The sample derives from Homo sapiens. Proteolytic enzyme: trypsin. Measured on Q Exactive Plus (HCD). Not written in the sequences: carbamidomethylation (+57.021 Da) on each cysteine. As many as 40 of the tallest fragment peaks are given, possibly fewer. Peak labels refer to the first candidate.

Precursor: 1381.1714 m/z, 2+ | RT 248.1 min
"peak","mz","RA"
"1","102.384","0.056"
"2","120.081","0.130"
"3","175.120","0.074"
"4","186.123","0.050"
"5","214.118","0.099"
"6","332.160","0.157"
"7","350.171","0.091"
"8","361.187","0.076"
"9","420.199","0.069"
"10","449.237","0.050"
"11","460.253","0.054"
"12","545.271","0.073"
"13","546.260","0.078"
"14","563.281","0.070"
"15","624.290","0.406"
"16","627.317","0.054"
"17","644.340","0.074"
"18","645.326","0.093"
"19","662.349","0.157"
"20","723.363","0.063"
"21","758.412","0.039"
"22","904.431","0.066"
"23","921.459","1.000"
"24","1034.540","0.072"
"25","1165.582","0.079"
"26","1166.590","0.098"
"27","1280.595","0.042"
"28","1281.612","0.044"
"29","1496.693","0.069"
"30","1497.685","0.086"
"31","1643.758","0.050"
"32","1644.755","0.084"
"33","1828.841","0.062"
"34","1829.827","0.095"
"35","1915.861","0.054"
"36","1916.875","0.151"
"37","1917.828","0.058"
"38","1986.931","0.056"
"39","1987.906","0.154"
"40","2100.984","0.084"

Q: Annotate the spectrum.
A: imm(F) at 120.081 | y1 at 175.120 | internal VN-CO at 186.123 | internal VN at 214.118 | b3-H2O at 332.160 | b3 at 350.171 | internal FVN at 361.187 | y3 at 420.199 | b4 at 449.237 | internal FVNV at 460.253 | b5-H2O at 545.271 | b5-NH3 at 546.260 | b5 at 563.281 | y5 at 624.290 | b6-H2O at 644.340 | b6-NH3 at 645.326 | b6 at 662.349 | y6 at 723.363 | b7-NH3 at 758.412 | y8-NH3 at 904.431 | y8 at 921.459 | y9 at 1034.540 | y10 at 1165.582 | y10 M+1 at 1166.590 | y11 at 1280.595 | y13 at 1496.693 | y13 M+1 at 1497.685 | y14 at 1643.758 | y14 M+1 at 1644.755 | y16 at 1828.841 | y17 at 1915.861 | y18 at 1986.931

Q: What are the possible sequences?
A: TTFVNVIASGQFSEDMIPTVGFNMR
Confidence in the match: confident, 99%